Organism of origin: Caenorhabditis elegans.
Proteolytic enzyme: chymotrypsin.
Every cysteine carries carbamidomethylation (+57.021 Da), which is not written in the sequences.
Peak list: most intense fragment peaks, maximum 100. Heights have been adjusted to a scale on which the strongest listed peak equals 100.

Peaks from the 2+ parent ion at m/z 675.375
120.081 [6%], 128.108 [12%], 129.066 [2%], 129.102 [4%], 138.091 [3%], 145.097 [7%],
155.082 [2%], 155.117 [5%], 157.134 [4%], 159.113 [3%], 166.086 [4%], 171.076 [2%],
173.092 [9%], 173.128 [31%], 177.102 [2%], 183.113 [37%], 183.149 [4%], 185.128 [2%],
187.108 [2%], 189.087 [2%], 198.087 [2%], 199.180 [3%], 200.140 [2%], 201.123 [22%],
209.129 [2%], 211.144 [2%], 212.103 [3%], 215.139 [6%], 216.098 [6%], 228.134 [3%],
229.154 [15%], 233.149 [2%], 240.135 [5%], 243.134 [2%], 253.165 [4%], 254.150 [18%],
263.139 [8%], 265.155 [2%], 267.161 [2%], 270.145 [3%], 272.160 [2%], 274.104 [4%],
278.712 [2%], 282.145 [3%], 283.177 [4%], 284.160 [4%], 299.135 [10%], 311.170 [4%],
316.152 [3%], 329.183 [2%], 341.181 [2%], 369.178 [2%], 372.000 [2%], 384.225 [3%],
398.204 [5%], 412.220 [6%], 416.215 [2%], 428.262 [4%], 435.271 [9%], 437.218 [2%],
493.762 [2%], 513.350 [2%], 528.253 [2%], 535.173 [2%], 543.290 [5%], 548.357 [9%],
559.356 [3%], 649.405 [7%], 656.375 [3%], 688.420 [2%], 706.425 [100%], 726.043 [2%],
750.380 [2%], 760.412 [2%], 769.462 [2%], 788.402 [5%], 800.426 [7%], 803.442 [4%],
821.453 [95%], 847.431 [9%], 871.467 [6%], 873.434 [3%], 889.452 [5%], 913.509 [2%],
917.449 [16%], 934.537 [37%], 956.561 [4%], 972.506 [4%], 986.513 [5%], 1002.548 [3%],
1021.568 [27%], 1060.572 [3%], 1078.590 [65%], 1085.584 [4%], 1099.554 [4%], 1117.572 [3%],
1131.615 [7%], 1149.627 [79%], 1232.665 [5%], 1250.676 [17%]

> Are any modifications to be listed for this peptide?
Nope.

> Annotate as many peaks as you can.
* 166.086 = y1 +F
* 435.271 = y3 +RI
* 548.357 = y4 +I
* 649.405 = y5 +T
* 706.425 = y6 +G
* 821.453 = y7 +D
* 934.537 = y8 +I
* 1021.568 = y9 +S
* 1078.590 = y10 +G
* 1149.627 = y11 +A
* 1250.676 = y12 +T
* 201.123 = b2 +VT
* 272.160 = b3 +A
* 329.183 = b4 +G
* 416.215 = b5 +S
* 688.420 = y6-18
* 803.442 = y7-18
* 1060.572 = y10-18
* 1131.615 = y11-18
* 1232.665 = y12-18
* 183.113 = b2-18
* 254.150 = b3-18
* 311.170 = b4-18
* 398.204 = b5-18
* 173.128 = a2
* 129.066 = int AG
* 145.097 = int TA-28
* 155.082 = int TA-18
* 173.092 = int TA
* 198.087 = int AGS-18
* 215.139 = int TI
* 216.098 = int AGS
* 274.104 = int DGT
* 316.152 = int SID
* 428.262 = int GTIR
* 120.081 = F immonium

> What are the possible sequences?
VTAGSIDGTIRIF
Estimated confidence: 0.99

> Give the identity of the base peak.
Assignment for m/z 706.425: y6, i.e. the last 6 residues (GTIRIF), charge 1+.

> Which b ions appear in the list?
b2, b3, b4 and b5.

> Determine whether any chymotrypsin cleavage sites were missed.
Zero.

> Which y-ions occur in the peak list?
y1, y3, y4, y5, y6, y7, y8, y9, y10, y11 and y12.